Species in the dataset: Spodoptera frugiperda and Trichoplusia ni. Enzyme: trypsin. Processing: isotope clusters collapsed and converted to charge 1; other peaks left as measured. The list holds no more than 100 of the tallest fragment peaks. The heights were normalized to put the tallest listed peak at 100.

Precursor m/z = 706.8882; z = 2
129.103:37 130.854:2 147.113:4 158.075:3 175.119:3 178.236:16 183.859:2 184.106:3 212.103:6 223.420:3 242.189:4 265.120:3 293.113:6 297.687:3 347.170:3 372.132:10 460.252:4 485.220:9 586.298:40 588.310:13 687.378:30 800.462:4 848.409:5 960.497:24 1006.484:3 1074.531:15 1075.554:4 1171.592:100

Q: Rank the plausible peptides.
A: {"KIPNC(cam)IVQLGDR": "99%"}

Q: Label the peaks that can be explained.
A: y1 at 175.119, internal-PN-CO at 184.106, internal-PN at 212.103, b2 at 242.189, y3 at 347.170, internal-PNC(cam) at 372.132, y4 at 460.252, internal-IPNC(cam) at 485.220, y10 2+ at 586.298, y5 at 588.310, y6 at 687.378, y7 at 800.462, y8 at 960.497, y9 at 1074.531, y10 at 1171.592